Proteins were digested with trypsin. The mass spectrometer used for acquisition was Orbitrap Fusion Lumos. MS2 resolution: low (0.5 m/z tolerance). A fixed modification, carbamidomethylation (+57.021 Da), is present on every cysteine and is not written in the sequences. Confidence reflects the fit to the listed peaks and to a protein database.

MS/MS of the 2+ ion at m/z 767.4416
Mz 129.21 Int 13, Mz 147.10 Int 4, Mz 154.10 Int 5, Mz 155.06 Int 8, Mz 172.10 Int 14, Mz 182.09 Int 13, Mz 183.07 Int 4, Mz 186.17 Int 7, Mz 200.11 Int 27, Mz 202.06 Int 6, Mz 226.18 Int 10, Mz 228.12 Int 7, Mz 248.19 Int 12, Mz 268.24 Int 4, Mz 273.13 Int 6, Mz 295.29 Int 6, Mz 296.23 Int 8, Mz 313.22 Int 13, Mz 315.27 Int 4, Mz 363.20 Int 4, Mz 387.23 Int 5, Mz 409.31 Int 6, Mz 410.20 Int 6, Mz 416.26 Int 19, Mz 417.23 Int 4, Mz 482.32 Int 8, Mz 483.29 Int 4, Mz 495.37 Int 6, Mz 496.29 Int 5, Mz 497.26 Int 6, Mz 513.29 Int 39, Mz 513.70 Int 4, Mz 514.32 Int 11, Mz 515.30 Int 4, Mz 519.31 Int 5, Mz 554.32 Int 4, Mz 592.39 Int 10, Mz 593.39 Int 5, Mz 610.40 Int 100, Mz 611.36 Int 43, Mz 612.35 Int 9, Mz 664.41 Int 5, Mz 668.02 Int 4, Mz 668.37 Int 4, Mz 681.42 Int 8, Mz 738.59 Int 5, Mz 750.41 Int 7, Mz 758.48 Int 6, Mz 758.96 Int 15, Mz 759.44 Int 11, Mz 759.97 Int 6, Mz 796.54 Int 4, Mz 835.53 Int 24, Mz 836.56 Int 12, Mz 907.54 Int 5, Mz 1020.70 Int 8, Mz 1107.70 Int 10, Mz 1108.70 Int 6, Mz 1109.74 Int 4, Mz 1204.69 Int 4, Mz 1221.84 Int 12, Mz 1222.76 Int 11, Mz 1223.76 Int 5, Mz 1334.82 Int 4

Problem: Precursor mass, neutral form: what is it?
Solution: It is 1532.869 Da, since (m/z − 1.00728) × 2 gives that value.

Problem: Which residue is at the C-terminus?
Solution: The residue is lysine (K).

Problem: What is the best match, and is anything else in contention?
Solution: QAINSGKPKPPPATK (99%)

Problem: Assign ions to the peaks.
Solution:
m/z 129.21: y(1)-H2O
m/z 147.10: y(1)
m/z 172.10: a(2)
m/z 182.09: b(2)-H2O
m/z 200.11: b(2)
m/z 248.19: y(2)
m/z 295.29: b(3)-H2O
m/z 296.23: b(3)-NH3
m/z 313.22: b(3)
m/z 410.20: b(4)-NH3
m/z 416.26: y(4)
m/z 417.23: y(4) M+1
m/z 482.32: y(9)^2+
m/z 495.37: y(5)-H2O
m/z 497.26: b(5)-NH3
m/z 513.29: y(5)
m/z 514.32: b(5)
m/z 515.30: b(5) M+1
m/z 554.32: b(6)-NH3
m/z 592.39: y(6)-H2O
m/z 610.40: y(6)
m/z 611.36: y(6) M+1
m/z 668.02: y(13)^2+
m/z 681.42: b(7)-H2O
m/z 738.59: y(7)
m/z 758.48: precursor-H2O^2+
m/z 796.54: b(8)
m/z 835.53: y(8)
m/z 836.56: y(8) M+1
m/z 907.54: b(9)-NH3
m/z 1020.70: y(10)
m/z 1107.70: y(11)
m/z 1108.70: y(11) M+1
m/z 1204.69: y(12)-NH3
m/z 1221.84: y(12)
m/z 1222.76: y(12) M+1
m/z 1334.82: y(13)